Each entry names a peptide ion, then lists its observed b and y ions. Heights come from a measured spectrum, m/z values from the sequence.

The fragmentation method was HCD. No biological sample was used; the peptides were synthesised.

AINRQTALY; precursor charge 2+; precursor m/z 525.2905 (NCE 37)
182.081 100 y1
185.128 20 b2
292.169 3 b5++
295.165 27 y2
299.171 2 b3
342.693 10 b6++
378.212 1 b7++
455.272 19 b4
583.331 8 b5
684.379 30 b6
751.410 2 y6
755.416 68 b7
865.453 15 y7
868.500 18 b8

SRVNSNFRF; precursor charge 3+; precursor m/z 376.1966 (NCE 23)
166.086 28 y1
229.130 11 b4++
235.132 4 y3++
244.140 20 b2
272.646 11 b5++
292.153 2 y4++
322.187 22 y2
329.667 2 b6++
335.669 3 y5++
343.209 20 b3
457.252 56 b4
469.256 100 y3
481.252 5 b8++
520.275 1 y8++
544.284 24 b5
583.299 29 y4
658.327 7 b6
670.331 11 y5

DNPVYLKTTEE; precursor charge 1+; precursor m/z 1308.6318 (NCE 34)
230.077 31 b2
277.103 2 y2
327.130 38 b3
378.151 3 y3
426.198 100 b4
479.198 4 y4
589.262 51 b5
607.293 41 y5
702.346 20 b6
720.377 18 y6
830.441 1 b7
883.441 12 y7
931.488 17 b8
1032.536 3 b9
1079.562 4 y9
1161.579 3 b10
1193.605 2 y10

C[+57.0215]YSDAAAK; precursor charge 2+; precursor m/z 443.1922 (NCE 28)
147.113 19 y1
218.150 17 y2
289.187 9 y3
324.101 10 b2
360.224 17 y4
363.177 1 y7++
411.133 2 b3
475.251 20 y5
526.160 2 b4
562.283 100 y6
668.234 1 b6
725.346 22 y7

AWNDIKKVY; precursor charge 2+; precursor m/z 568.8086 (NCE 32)
182.081 46 y1
258.124 100 b2
281.150 18 y2
325.715 2 y5++
372.167 9 b3
383.229 2 y6++
409.245 28 y3
440.250 24 y7++
478.272 21 b8++
487.194 27 b4
533.290 32 y8++
537.340 28 y4
650.424 15 y5
728.373 2 b6
765.451 16 y6
856.468 21 b7
879.493 53 y7
955.536 13 b8
1065.573 2 y8

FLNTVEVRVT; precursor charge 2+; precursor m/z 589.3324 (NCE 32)
219.134 1 y2
261.160 30 b2
375.203 6 b3
375.235 6 y3
474.303 31 y4
476.250 4 b4
603.346 63 y5
702.414 45 y6
803.462 41 y7
917.505 100 y8
959.531 2 b8
1030.589 8 y9

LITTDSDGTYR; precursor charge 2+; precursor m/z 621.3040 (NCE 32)
175.119 2 y1
227.175 29 b2
328.223 5 b3
338.182 2 y2
496.251 30 y4
611.278 6 y5
698.310 28 y6
813.337 28 y7
914.385 28 y8
1015.433 100 y9
1128.517 4 y10

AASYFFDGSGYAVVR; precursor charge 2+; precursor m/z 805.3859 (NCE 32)
143.081 13 b2
175.119 11 y1
230.114 24 b3
274.187 10 y2
373.256 6 y3
393.177 5 b4
444.293 8 y4
540.245 4 b5
607.356 5 y5
664.378 20 y6
687.314 2 b6
751.410 12 y7
808.431 70 y8
923.458 73 y9
1070.526 100 y10
1217.595 62 y11
1380.658 8 y12
1467.690 6 y13

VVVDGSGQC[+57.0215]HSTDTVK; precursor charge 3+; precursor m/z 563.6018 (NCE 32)
147.113 22 y1
199.144 61 b2
246.181 7 y2
298.213 2 b3
347.229 14 y3
462.256 3 y4
474.216 2 y8++
538.245 2 y9++
563.304 7 y5
566.756 13 y10++
610.272 11 y11++
638.783 62 y12++
650.336 13 y6
696.296 74 y13++
745.831 100 y14++
787.394 11 y7
795.365 9 y15++
947.425 12 y8
1075.484 2 y9
1132.505 5 y10
1219.537 1 y11
1276.559 3 y12
1391.586 3 y13

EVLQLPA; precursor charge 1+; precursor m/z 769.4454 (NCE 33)
187.108 88 y2
229.118 90 b2
300.192 25 y3
342.202 77 b3
470.261 100 b4
583.345 43 b5

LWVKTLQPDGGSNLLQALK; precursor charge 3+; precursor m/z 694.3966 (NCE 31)
147.113 36 y1
260.197 19 y2
300.171 86 b2
331.234 25 y3
343.234 3 y6++
371.237 6 b6++
399.239 15 b3
435.266 5 b7++
459.293 23 y4
527.334 4 b4
572.377 40 y5
598.327 14 b11++
606.833 100 y12++
628.382 16 b5
685.461 16 y6
727.404 3 y14++
741.466 15 b6
755.407 7 b14++
799.504 21 y7
841.975 18 y16++
869.524 43 b7
886.536 18 y8
891.510 39 y17++
911.497 5 b17++
943.557 16 y9
984.549 11 y18++
1000.579 64 y10
1115.605 35 y11
1138.625 3 b10
1195.647 10 b11
1212.658 82 y12
1554.849 2 y15